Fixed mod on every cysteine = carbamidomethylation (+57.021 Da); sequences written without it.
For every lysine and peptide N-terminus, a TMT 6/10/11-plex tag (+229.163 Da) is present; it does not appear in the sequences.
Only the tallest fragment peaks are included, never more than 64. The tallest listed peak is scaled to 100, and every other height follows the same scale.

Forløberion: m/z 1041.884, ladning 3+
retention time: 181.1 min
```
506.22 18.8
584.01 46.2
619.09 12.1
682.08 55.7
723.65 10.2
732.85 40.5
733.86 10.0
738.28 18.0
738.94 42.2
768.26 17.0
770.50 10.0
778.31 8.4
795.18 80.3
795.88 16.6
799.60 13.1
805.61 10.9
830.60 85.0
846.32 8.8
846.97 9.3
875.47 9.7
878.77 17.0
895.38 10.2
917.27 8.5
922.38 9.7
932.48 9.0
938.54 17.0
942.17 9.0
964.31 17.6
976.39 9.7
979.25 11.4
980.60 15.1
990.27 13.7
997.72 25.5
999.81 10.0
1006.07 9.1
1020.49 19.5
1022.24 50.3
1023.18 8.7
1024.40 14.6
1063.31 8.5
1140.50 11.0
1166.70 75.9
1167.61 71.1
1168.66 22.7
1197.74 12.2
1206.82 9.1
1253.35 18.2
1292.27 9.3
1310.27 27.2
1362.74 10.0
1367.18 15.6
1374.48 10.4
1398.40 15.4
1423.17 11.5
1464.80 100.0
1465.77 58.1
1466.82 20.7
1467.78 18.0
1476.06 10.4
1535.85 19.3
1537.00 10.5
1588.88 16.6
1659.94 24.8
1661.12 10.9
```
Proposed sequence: ICFQFQIPVLLAPAEGSQYIIDESR
Estimated confidence: high
Modifications: only the fixed ones; Monoisotopic mass: 3122.6313 Da; Bond coverage: 9 of 24; From protein: Phospholipid/glycerol acyltransferase domain-containing protein (PAPYR_51, A0ABQ8UUR6); Position in protein: 193-217; Measured neutral mass: 3122.630 Da
What each peak is: 506.22 [y4] | 584.01 [b7²⁺] | 682.08 [b9²⁺] | 732.85 [y13²⁺] | 795.18 [b11²⁺] | 830.60 [b12²⁺] | 895.38 [y7] | 979.25 [b15²⁺] | 1166.70 [b7] | 1167.61 [y10] | 1168.66 [y10 iso1] | 1253.35 [b20²⁺] | 1362.74 [b9] | 1367.18 [b22²⁺] | 1464.80 [y13] | 1465.77 [y13 iso1] | 1535.85 [y14] | 1537.00 [y14 iso1] | 1588.88 [b11] | 1659.94 [b12] | 1661.12 [b12 iso1]

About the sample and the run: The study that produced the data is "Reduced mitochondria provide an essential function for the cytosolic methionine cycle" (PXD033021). The sample was taken from Paratrimastix pyriformis. Sample details: material: cells; tmt channels: differential centrifugation subcellular fractions (LOPIT). Protein cleavage by trypsin. Spectra were recorded on Orbitrap Fusion using CID fragmentation. Fragment m/z values are accurate only to about 0.5.